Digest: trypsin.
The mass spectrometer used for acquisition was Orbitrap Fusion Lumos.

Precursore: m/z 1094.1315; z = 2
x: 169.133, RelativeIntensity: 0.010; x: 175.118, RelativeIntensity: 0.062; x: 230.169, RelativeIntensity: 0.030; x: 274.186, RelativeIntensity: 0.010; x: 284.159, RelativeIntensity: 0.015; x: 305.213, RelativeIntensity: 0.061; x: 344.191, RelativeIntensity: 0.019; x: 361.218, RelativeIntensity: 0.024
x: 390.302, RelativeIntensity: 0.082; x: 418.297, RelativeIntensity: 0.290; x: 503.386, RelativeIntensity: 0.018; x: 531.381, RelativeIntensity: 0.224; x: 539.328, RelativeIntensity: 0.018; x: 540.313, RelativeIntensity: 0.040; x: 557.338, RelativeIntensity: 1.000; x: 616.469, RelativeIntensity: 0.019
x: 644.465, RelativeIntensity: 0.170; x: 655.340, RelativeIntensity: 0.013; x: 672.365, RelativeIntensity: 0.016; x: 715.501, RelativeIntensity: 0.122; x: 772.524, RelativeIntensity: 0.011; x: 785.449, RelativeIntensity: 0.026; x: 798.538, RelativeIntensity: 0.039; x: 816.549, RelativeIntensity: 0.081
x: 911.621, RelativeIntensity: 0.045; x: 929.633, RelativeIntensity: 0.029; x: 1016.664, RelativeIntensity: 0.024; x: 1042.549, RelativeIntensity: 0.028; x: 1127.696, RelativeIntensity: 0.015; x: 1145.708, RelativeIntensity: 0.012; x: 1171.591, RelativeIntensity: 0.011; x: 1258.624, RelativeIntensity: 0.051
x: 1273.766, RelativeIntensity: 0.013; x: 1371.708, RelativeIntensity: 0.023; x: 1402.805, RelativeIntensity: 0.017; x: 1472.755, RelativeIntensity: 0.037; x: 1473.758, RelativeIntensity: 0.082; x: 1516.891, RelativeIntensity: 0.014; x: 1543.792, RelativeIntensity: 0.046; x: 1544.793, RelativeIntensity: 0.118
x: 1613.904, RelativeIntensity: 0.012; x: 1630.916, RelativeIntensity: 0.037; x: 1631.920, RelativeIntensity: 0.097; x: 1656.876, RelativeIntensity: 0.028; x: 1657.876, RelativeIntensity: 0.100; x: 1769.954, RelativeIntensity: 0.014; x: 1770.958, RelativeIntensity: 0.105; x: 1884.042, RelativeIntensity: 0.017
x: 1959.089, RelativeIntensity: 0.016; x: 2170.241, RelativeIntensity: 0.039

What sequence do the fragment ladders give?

Charge 2+ and m/z 1094.1315 put the neutral mass of the precursor at 2186.248 Da.

y series, C-terminal end first, starting from the mass of water plus a proton (19.018):
y1 175.118: +156.100 = R
y2 274.186: +99.068 = V
y3 361.218: +87.032 = S
y5 557.338: +196.120 = a gap consistent with P + V
y6 672.365: +115.027 = D
y7 785.449: +113.084 = L/I
y9 1042.549: +257.100 = a gap consistent with A + W, or E + Q
y10 1171.591: +129.042 = E
y11 1258.624: +87.033 = S
y12 1371.708: +113.084 = L/I
y13 1472.755: +101.047 = T
y14 1543.792: +71.037 = A
y15 1656.876: +113.084 = L/I
y16 1769.954: +113.078 = L/I
Delta mass, final y ion to intact peptide (MH+): 417.30 = L/I with the terminal +304.21

b series, N-terminal residue first, counted from a proton (1.007):
b1 418.297: +417.290 = L/I with the terminal +304.21
b2 531.381: +113.084 = L/I
b3 644.465: +113.084 = L/I
b4 715.501: +71.036 = A
b5 816.549: +101.048 = T
b6 929.633: +113.084 = L/I
b7 1016.664: +87.031 = S
b8 1145.708: +129.044 = E
b9 1273.766: +128.058 = Q
b10 1402.805: +129.039 = E
b12 1630.916: +228.111 = a gap consistent with D + L/I, or E + V, or M + P

That gives (tmtpro)-LLLATLSEQELD<gap 196.120>SVR; these steps do not settle the rest. Each L may be isoleucine.

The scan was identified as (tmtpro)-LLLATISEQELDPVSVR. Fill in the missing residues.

196.120 = PV (calculated 196.121)
Calculated mass 2186.248 Da; observed 2186.248 Da.

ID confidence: 99%
Assigned peaks: 175.118 (y1); 274.186 (y2); 361.218 (y3); 557.338 (y5); 672.365 (y6); 785.449 (y7); 1042.549 (y9); 1171.591 (y10); 1258.624 (y11); 1371.708 (y12); 1472.755 (y13); 1543.792 (y14); 1656.876 (y15); 1769.954 (y16); 418.297 (b1); 531.381 (b2); 644.465 (b3); 715.501 (b4); 816.549 (b5); 929.633 (b6); 1016.664 (b7); 1145.708 (b8); 1273.766 (b9); 1402.805 (b10); 1630.916 (b12); 344.191 (y3-NH3); 539.328 (y5-H2O); 540.313 (y5-NH3); 655.340 (y6-NH3); 798.538 (b5-H2O); 911.621 (b6-H2O); 1127.696 (b8-H2O); 1613.904 (b12-NH3); 390.302 (a1); 503.386 (a2); 616.469 (a3); 284.159 (int(PVS)); 305.213 (tag ion)